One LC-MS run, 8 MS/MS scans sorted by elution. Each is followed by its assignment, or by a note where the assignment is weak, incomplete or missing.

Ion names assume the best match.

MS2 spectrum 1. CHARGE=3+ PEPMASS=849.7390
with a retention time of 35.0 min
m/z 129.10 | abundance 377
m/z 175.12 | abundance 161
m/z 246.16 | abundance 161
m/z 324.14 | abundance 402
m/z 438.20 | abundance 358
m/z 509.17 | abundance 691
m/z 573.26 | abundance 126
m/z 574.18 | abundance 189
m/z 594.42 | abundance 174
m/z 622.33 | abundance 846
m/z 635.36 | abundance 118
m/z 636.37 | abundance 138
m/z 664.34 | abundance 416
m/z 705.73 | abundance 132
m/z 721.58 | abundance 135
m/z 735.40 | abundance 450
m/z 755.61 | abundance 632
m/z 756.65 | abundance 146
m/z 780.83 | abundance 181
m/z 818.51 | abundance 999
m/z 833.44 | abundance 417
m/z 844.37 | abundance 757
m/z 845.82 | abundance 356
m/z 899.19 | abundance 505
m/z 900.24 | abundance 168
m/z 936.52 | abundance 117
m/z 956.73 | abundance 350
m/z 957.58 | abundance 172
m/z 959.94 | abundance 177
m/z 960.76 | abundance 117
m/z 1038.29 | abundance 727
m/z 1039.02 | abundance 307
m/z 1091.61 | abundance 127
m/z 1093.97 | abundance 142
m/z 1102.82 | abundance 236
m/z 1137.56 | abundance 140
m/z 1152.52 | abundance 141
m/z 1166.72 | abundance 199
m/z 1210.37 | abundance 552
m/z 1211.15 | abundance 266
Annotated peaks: 175.12 [y(1)], 705.73 [y(11)++], 755.61 [y(12)++], 899.19 [y(15)++], 956.73 [y(16)++], 735.40 [y(18)+++], 1166.72 [y(19)++], 1210.37 [y(20)++], 636.37 [b(5)], 1137.56 [b(10)], 573.26 [y(4)-H2O], 574.18 [y(4)-NH3], 1038.29 [y(17)++ or b(9)]
Sequence: KSEQYDTADVPTYEEVTPYRR
Reliability: very likely, 90%
Lower-ranked matches: none in contention
Intensity explained: 34% | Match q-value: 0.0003 | Order not shown by the fragments: Q4-Y5, T7-D9, P11-R20

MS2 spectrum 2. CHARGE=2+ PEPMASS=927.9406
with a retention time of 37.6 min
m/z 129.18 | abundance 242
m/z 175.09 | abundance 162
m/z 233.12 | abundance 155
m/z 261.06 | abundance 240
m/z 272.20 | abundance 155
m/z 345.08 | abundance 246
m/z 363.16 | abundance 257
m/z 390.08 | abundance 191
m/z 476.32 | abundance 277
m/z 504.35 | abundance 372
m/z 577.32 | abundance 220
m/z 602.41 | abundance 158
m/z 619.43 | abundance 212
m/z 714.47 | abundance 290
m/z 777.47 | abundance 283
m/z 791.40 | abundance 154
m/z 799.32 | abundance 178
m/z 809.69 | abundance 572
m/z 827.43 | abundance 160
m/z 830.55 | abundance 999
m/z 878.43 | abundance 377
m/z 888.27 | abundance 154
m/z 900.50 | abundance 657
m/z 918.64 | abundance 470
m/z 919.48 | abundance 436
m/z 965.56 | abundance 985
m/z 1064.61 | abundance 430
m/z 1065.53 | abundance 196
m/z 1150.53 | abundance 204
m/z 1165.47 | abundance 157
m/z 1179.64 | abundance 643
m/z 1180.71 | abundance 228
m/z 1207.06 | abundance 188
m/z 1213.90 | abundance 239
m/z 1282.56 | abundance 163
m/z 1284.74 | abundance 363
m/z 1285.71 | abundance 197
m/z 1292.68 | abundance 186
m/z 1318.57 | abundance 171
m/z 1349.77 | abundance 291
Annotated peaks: 619.43 [y(6)], 777.47 [y(8)], 878.43 [y(9)], 965.56 [y(10)], 1064.61 [y(11)], 1179.64 [y(12)], 1292.68 [y(13)], 1349.77 [y(14)], 261.06 [b(2)], 791.40 [b(8)], 1165.47 [b(12)], 129.18 [y(1)-H2O], 602.41 [y(6)-NH3], 233.12 [a(2)], 918.64 [prec-H2O++], 1065.53 [y(11) isotope], 1180.71 [y(12) isotope]
Sequence: MEGTSGLDVSTSASGSLQK
Reliability: near certain, 99%
Lower-ranked matches: none in contention
Intensity explained: 44% | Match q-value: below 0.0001 | Order not shown by the fragments: M1-E2, G3-S5, S14-K19

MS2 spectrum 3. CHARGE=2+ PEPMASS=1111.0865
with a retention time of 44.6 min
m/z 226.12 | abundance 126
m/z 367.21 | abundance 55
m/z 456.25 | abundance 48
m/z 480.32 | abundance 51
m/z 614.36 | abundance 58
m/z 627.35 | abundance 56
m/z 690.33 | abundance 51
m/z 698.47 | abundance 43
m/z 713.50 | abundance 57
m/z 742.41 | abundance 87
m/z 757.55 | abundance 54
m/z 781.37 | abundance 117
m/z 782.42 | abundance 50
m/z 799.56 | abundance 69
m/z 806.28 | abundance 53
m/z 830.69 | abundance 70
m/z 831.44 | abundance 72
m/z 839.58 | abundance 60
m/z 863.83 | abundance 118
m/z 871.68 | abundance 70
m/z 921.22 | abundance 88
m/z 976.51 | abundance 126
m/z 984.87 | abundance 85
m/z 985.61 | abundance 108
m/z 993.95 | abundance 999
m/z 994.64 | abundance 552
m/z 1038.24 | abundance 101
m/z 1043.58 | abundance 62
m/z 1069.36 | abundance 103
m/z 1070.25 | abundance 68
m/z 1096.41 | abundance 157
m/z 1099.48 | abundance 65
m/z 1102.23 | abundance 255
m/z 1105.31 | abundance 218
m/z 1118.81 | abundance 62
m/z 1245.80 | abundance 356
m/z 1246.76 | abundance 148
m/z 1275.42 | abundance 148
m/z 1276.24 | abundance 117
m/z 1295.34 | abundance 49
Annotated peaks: 367.21 [y(3)], 480.32 [y(4)], 627.35 [y(5)], 698.47 [y(6)], 799.56 [y(7)], 1245.80 [y(11)], 993.95 [y(18)++], 690.33 [b(6)], 976.51 [b(9)], 871.68 [b(16)++], 1038.24 [b(19)++], 781.37 [y(7)-H2O], 757.55 [y(14)-H2O++], 831.44 [b(8)-NH3], 1102.23 [prec-H2O++], 1246.76 [y(11) isotope]
Sequence: SFPKDDASKPVHLTAFLGYK
Reliability: very likely, 90%
Lower-ranked matches: none in contention
Intensity explained: 50% | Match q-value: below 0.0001 | Order not shown by the fragments: S1-F2, P3-D6, A7-K9, P10-L13, G18-Y19

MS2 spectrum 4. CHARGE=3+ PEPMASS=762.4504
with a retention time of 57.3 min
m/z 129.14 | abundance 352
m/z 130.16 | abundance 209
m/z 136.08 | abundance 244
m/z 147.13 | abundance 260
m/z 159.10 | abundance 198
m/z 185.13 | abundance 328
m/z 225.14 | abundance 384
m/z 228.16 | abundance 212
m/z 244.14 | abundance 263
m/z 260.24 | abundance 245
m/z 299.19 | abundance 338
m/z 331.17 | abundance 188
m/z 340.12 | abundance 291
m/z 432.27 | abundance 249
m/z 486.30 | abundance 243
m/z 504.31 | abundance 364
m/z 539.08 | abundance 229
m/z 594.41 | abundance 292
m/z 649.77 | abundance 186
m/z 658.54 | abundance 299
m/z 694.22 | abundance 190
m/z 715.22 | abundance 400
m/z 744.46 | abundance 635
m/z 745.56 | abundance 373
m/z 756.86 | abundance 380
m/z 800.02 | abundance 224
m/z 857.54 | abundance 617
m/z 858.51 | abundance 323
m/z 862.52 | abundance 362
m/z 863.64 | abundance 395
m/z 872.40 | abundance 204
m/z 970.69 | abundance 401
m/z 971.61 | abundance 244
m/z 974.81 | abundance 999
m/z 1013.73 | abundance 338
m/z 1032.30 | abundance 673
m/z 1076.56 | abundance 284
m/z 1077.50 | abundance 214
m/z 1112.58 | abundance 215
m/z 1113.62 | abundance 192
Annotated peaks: 147.13 [y(1)], 260.24 [y(2)], 744.46 [y(7)], 857.54 [y(8)], 970.69 [y(9)], 486.30 [y(9)++], 594.41 [y(16)+++], 862.52 [b(7)], 658.54 [b(11)++], 715.22 [b(12)++], 800.02 [b(14)++], 1013.73 [b(18)++], 129.14 [y(1)-H2O], 185.13 [a(2)], 756.86 [prec-H2O+++], 745.56 [y(7) isotope], 858.51 [y(8) isotope], 971.61 [y(9) isotope]
Sequence: VIHRDIKPENLLLGLQGELK
Reliability: very likely, 90%
Lower-ranked matches: none in contention
Intensity explained: 48% | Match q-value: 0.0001 | Order not shown by the fragments: V1-R4, D5-K7, P8-L11, L15-E18

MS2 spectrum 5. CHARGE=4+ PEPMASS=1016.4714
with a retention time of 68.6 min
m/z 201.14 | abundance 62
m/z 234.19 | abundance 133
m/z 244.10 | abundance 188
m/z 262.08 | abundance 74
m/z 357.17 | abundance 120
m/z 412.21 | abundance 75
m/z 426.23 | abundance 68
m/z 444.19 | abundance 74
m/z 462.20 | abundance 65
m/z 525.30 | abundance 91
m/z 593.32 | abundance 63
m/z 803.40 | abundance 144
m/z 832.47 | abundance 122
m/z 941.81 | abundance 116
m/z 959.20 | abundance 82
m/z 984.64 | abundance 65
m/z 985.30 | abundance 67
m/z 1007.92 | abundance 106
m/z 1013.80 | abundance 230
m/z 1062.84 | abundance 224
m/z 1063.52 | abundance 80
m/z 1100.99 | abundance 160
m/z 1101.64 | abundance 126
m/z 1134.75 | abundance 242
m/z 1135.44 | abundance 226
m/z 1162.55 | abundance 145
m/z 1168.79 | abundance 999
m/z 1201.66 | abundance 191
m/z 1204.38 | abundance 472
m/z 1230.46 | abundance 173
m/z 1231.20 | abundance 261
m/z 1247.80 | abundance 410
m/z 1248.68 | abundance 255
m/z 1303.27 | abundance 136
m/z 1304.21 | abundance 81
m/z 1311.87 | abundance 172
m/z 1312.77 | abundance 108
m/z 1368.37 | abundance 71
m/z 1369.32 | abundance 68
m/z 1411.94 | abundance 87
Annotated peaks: 234.19 [y(2)], 593.32 [y(5)], 1204.38 [y(21)++], 803.40 [y(21)+++], 1247.80 [y(22)++], 832.47 [y(22)+++], 1311.87 [y(23)++], 1368.37 [y(24)++], 1411.94 [y(25)++], 941.81 [y(25)+++], 984.64 [y(26)+++], 1013.80 [y(27)+++], 1062.84 [y(28)+++], 1100.99 [y(29)+++], 1134.75 [y(30)+++], 1201.66 [y(32)+++], 1230.46 [y(33)+++], 262.08 [b(3)], 462.20 [b(5)], 244.10 [b(3)-H2O], 357.17 [b(4)-H2O], 444.19 [b(5)-H2O], 959.20 [b(18)++ or y(17)++]
Sequence: SSSLSVTTDFSESLQSPYTESKEVNGIHEESNPFDSK
Reliability: very likely, 90%
Lower-ranked matches: none in contention
Intensity explained: 55% | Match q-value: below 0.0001 | Order not shown by the fragments: V6-T7, P17-N32, P33-D35, S36-K37

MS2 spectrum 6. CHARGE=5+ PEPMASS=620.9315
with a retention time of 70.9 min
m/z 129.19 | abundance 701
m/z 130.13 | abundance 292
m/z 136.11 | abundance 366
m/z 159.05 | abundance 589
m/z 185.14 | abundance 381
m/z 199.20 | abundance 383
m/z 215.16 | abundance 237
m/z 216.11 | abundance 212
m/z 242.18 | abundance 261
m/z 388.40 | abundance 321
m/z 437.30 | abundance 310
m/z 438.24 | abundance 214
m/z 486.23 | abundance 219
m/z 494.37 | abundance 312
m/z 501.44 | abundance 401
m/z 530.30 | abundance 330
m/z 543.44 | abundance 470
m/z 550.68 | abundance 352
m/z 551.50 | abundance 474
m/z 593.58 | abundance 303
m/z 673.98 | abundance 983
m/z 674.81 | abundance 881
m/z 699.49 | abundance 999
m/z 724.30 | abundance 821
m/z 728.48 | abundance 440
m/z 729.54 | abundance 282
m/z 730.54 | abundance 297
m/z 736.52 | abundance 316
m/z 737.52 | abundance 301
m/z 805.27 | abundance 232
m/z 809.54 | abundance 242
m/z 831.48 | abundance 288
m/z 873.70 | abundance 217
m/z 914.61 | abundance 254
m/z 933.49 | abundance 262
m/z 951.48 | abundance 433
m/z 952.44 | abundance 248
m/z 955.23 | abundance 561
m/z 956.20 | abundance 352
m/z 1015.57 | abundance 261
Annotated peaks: 388.40 [y(3)], 501.44 [y(4)], 728.48 [y(6)], 914.61 [y(8)], 1015.57 [y(9)], 955.23 [y(17)++], 437.30 [b(3)], 494.37 [b(4)], 736.52 [b(6)], 951.48 [b(8)], 129.19 [y(1)-H2O], 809.54 [y(7)-H2O], 933.49 [b(8)-H2O], 136.11 [imm Y], 159.05 [imm W], 952.44 [b(8) isotope]
Sequence: WLHGLESQIQSDDYGKDLTSVNILLKK
Reliability: very likely, 90%
Lower-ranked matches: none in contention
Intensity explained: 38% | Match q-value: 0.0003 | Order not shown by the fragments: W1-H3, L5-E6, S7-Q8, I9-Q10, S11-L18, S20-V21, N22-I23, L25-K27

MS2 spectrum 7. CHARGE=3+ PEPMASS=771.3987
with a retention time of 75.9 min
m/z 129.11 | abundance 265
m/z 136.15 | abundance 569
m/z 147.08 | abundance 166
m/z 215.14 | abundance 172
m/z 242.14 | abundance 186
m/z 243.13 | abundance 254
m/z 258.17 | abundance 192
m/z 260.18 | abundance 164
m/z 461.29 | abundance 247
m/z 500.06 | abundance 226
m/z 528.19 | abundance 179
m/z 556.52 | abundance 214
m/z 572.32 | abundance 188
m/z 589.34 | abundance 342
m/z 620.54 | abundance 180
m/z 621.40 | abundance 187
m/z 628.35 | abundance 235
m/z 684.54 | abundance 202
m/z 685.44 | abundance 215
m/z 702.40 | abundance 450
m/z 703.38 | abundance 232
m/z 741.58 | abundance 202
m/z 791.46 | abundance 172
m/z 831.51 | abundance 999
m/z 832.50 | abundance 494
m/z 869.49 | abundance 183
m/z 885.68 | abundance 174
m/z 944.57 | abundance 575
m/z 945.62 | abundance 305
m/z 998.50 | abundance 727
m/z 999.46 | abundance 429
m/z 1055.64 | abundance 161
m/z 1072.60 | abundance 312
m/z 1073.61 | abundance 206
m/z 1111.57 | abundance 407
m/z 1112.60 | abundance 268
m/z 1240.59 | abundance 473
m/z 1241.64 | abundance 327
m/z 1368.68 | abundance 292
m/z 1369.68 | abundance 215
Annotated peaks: 147.08 [y(1)], 260.18 [y(2)], 461.29 [y(4)], 589.34 [y(5)], 702.40 [y(6)], 831.51 [y(7)], 944.57 [y(8)], 1072.60 [y(9)], 869.49 [b(7)], 998.50 [b(8)], 500.06 [b(8)++], 1111.57 [b(9)], 556.52 [b(9)++], 1240.59 [b(10)], 1368.68 [b(11)], 741.58 [b(12)++], 129.11 [y(1)-H2O], 242.14 [y(2)-H2O], 243.13 [y(2)-NH3], 572.32 [y(5)-NH3], 1055.64 [y(9)-NH3], 136.15 [imm Y], 703.38 [y(6) isotope], 832.50 [y(7) isotope], 945.62 [y(8) isotope], 999.46 [b(8) isotope], 1073.61 [y(9) isotope], 1112.60 [b(9) isotope], 1241.64 [b(10) isotope], 1369.68 [b(11) isotope]
Sequence: YLDRFSSELEQIELQNSIK
Reliability: near certain, 99%
Lower-ranked matches: none in contention
Intensity explained: 84% | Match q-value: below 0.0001 | Order not shown by the fragments: Y1-S7, N16-S17

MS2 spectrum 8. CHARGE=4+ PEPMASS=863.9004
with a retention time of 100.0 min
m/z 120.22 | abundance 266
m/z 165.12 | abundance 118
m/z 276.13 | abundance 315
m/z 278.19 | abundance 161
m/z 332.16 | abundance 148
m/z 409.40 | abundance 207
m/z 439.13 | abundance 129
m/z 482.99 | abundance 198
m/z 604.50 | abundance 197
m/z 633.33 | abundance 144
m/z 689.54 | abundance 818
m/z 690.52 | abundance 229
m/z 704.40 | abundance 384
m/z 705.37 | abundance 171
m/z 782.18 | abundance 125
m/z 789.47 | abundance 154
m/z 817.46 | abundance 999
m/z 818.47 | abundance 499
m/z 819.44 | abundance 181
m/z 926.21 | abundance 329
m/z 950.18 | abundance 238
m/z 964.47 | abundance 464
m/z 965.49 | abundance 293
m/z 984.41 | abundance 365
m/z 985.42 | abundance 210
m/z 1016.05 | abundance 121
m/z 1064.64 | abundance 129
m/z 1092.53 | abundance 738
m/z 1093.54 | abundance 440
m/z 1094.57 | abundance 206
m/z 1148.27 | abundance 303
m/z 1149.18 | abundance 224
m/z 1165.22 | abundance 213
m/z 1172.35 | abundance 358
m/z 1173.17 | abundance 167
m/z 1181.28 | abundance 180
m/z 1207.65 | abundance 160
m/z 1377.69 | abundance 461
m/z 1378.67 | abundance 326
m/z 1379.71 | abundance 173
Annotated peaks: 1181.28 [y(21)++], 633.33 [b(5)], 704.40 [b(6)], 817.46 [b(7)], 409.40 [b(7)++], 964.47 [b(8)], 482.99 [b(8)++], 1092.53 [b(9)], 950.18 [y(17)-H2O++], 789.47 [a(7)], 1064.64 [a(9)], 276.13 [a(2) or y(2)-H2O], 120.22 [imm F], 705.37 [b(6) isotope], 818.47 [b(7) isotope], 965.49 [b(8) isotope], 1093.54 [b(9) isotope]
Sequence: FRCPEALFQPSFLGM(ox)ESCGIHETTFNSIM(ox)K
Reliability: toss-up, 45%
Lower-ranked matches: FRCPEALFQP(ox)SFLGM(ox)ESCGIHETTFNSIMK (long shot, 15%)

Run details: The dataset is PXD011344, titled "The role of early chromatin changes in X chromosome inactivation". Biological source: Mus musculus. Conditions of this sample: strain: TX1072 female embryonic stem cell line or derived clone; material: embryonic stem cell nuclear extract; extract: anti-FLAG immunoprecipitation, on-bead digest. Protease: trypsin. These are HCD spectra acquired on Orbitrap Fusion. Fragment m/z values are accurate only to about 0.5.